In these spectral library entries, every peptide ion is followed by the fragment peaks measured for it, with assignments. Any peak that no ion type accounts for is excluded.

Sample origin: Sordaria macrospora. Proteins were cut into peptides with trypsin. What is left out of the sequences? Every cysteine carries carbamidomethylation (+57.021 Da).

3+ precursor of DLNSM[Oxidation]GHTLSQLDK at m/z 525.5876
110.069/34 [immonium H], 129.102/93 [y1-H2O], 130.086/58 [y1-NH3], 147.113/107 [y1], 201.123/1000 [a2], 229.118/115 [b2], 262.139/133 [y2], 375.223/57 [y3],
573.285/38 [y10(2+)], 590.315/109 [y5], 641.823/106 [y12-CH4SO(2+)], 665.308/55 [y12-NH3(2+)], 673.821/133 [y12(2+)], 804.449/152 [y7], 941.504/49 [y8], 998.526/96 [y9],
1168.590/78 [y11-CH4SO], 1232.593/124 [y11]
Est. probability: 0.99

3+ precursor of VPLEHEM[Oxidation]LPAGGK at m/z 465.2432
102.055/65 [immonium E], 110.072/79 [immonium H], 129.102/235 [y1-H2O], 130.086/86 [y1-NH3], 147.112/146 [y1], 169.134/104 [a2], 183.148/280 [internal PL-CO], 197.128/88 [b2],
204.134/93 [y2], 211.144/140 [internal PL], 215.124/130 [y5(2+)], 261.155/242 [y3], 267.108/105 [internal EH], 332.190/132 [y4], 340.186/95 [internal PLE], 429.245/825 [y5],
432.219/609 [y12(3+)], 477.244/82 [internal PLEH], 542.330/142 [y6], 606.285/131 [internal PLEHE], 625.361/96 [y7-CH4SO], 689.353/145 [y7], 753.326/529 [internal PLEHEM[Oxidation]], 818.404/158 [y8],
891.462/99 [y9-CH4SO], 955.460/550 [y9], 1066.500/214 [y10-H2O], 1084.501/256 [y10], 1197.591/551 [y11], 1230.641/1000 [y12-CH4SO], 1294.641/770 [y12]
Est. probability: 0.99

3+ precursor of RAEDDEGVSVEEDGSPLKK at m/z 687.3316
159.113/174 [internal VS-CO], 187.107/106 [internal VS], 275.207/46 [y2], 339.238/166 [internal PLK], 358.644/49 [b6(2+)], 387.156/43 [b7(2+)], 471.198/142 [b9-H2O(2+)], 472.216/100 [b4],
480.205/125 [b9(2+)], 485.342/249 [y4], 492.754/172 [y9-H2O(2+)], 587.243/243 [b5], 594.814/47 [y11(2+)], 629.399/230 [y6], 716.281/212 [b6], 744.424/301 [y7],
773.307/1000 [b7], 844.382/254 [a8], 855.460/64 [y8-H2O], 872.374/566 [b8], 873.474/447 [y8], 941.394/582 [b9-H2O], 959.405/461 [b9], 984.490/252 [y9-H2O],
1002.508/736 [y9], 1040.465/88 [b10-H2O], 1058.479/188 [b10], 1101.573/204 [y10], 1170.602/51 [y11-H2O], 1187.512/57 [b11], 1188.613/405 [y11]
Est. probability: 0.99

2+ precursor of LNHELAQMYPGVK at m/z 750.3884
110.072/275 [immonium H], 129.103/86 [y1-H2O], 130.087/63 [y1-NH3], 136.076/129 [immonium Y], 147.113/161 [y1], 155.082/107 [internal PG], 246.180/55 [y2], 252.109/74 [internal NH],
254.150/111 [internal PGV], 267.109/172 [internal HE], 303.203/68 [y3], 347.183/96 [b3-H2O], 348.167/114 [b3-NH3], 365.193/255 [b3], 400.255/1000 [y4], 477.207/151 [b4-NH3],
494.236/272 [b4], 563.319/168 [y5], 607.319/128 [b5], 678.351/74 [b6], 694.353/173 [y6], 806.413/112 [b7], 822.410/144 [y7], 893.454/265 [y8],
920.421/61 [b8-NH3], 937.453/156 [b8], 1006.538/292 [y9], 1135.582/120 [y10]
Est. probability: 0.99